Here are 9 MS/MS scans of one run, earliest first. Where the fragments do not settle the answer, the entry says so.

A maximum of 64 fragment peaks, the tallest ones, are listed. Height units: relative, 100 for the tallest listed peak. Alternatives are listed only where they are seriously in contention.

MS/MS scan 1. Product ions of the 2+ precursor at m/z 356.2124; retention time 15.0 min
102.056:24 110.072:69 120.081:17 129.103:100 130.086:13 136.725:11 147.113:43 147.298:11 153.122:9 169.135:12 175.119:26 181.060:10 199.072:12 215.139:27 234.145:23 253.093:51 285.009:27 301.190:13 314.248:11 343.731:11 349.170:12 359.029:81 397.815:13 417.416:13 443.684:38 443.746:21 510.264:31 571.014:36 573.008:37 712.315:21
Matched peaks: -
Peptide matches: unidentified

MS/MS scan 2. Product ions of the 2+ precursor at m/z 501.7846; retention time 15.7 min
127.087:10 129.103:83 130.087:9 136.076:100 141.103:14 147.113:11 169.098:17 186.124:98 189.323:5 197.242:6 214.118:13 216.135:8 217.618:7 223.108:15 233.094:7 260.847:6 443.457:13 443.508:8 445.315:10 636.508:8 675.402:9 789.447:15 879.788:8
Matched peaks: y1 = 147.113, y4 = 445.315, y6 = 675.402, y7 = 789.447, b2 = 214.118, y1-H2O = 129.103, y1-NH3 = 130.087, a2 = 186.124
Peptide matches:
- NVNTEGKLK 90%
Residues the ladder does not order: N1-V2, T4-E5, G6-L8

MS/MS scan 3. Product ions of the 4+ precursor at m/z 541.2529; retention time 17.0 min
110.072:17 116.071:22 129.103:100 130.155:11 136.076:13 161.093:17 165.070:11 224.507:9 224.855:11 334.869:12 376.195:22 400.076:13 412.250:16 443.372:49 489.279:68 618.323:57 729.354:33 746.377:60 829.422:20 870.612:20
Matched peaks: -
Peptide matches: none found

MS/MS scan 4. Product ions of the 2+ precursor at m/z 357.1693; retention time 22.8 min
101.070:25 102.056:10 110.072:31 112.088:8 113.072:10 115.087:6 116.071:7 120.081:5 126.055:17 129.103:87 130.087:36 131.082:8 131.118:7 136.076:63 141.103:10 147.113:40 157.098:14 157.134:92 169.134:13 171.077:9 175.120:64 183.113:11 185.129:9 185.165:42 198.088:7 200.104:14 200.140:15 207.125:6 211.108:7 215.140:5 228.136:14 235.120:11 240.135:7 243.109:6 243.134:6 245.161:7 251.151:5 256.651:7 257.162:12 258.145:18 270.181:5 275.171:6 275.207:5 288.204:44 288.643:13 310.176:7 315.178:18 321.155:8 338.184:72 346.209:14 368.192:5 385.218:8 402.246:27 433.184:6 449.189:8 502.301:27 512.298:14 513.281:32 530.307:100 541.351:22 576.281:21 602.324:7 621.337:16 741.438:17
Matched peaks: -
Peptide matches: unassigned

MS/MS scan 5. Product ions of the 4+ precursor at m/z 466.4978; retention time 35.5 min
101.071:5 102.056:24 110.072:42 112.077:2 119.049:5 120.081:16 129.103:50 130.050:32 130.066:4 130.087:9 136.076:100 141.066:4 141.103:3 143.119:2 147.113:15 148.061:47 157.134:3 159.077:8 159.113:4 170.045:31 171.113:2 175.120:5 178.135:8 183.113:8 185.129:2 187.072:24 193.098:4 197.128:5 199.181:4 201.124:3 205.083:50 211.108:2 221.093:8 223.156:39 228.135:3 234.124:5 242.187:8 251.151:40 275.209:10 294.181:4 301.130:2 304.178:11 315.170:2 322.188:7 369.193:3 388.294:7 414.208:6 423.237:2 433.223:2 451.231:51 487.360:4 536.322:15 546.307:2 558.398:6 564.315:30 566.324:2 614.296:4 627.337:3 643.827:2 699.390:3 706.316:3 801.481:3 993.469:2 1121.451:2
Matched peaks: -
Peptide matches: unidentified

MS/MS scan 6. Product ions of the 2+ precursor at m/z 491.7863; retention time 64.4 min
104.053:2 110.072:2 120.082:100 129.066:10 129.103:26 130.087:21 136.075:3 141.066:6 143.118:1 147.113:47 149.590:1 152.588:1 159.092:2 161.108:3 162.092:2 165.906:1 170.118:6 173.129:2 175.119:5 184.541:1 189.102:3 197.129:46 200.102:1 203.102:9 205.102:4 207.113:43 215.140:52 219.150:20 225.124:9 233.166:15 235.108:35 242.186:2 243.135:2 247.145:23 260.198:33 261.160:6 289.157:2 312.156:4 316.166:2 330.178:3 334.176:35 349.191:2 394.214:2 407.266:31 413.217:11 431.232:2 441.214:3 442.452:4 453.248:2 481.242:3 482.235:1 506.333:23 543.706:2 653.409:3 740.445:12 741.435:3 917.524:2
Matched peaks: y1 = 147.113, y2 = 260.198, y3 = 407.266, y4 = 506.333, y5 = 653.409, y6 = 740.445, b2 = 243.135, y1-H2O = 129.103, y1-NH3 = 130.087, y2-H2O = 242.186, b2-H2O = 225.124, b3-H2O = 312.156, a2 = 215.140, internal SF-CO = 207.113, internal FV-CO = 219.150, internal FL-CO = 233.166, internal SF = 235.108, internal FV = 247.145, internal FL = 261.160, internal SFV-H2O = 316.166, internal SFV = 334.176, internal FVF = 394.214, internal SFVF = 481.242, Imm-F = 120.082
Peptide matches:
- ELSFVFLK 98%
Residues the ladder does not order: E1-L2

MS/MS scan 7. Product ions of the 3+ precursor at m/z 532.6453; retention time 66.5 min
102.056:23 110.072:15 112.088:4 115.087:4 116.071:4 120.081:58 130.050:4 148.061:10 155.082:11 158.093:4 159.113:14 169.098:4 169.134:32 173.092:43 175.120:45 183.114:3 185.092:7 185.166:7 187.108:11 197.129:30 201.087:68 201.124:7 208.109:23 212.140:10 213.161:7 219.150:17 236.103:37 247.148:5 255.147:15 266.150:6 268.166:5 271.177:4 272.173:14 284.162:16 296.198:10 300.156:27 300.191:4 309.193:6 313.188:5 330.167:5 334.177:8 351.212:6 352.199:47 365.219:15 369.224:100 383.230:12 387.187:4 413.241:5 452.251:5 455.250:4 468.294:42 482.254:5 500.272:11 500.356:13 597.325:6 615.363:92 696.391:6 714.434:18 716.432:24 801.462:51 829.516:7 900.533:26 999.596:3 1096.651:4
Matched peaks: -
Peptide matches: unknown

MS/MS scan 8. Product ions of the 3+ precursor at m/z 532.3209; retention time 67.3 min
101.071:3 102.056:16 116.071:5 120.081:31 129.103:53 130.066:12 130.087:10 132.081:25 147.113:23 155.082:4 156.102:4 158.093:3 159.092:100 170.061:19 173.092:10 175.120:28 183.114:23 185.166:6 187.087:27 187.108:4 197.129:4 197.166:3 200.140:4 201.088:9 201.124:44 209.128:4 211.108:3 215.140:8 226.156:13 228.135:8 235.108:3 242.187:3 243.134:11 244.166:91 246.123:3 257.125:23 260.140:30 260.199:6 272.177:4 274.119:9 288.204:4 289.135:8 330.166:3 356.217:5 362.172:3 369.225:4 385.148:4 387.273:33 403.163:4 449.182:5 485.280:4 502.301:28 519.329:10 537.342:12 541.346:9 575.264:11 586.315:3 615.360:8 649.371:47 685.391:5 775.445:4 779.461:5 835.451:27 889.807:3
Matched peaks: -
Peptide matches: none found

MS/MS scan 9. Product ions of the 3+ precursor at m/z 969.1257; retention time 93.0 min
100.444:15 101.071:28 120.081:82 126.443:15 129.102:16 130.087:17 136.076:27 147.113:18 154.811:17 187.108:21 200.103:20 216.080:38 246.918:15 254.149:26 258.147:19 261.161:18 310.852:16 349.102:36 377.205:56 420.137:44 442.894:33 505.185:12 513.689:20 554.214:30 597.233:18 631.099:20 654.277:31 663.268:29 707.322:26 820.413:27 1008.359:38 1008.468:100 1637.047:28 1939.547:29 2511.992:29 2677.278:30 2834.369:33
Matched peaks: y1 = 147.113, y3 = 377.205, y6 = 707.322, y7 = 820.413, y9 = 1008.468, b3 = 349.102, b4 = 420.137, y1-H2O = 129.102, y1-NH3 = 130.087, y2-H2O = 258.147, b10-H2O = 1008.359, internal SV = 187.108, internal QA = 200.103, internal IF = 261.161, Imm-Q = 101.071, Imm-F = 120.081
Peptide matches:
- C[Carbamidomethyl]MGAMGTTESVQALSIFLGMLNSETEK 90%
Residues the ladder does not order: C1-G3, M5-L18, G19-M20, N22-E24, T25-E26

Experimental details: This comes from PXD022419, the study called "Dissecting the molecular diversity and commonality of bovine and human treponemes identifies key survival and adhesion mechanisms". Recorded for this sample: material: cell pellet. enzyme=trypsin. Instrument used: Q Exactive.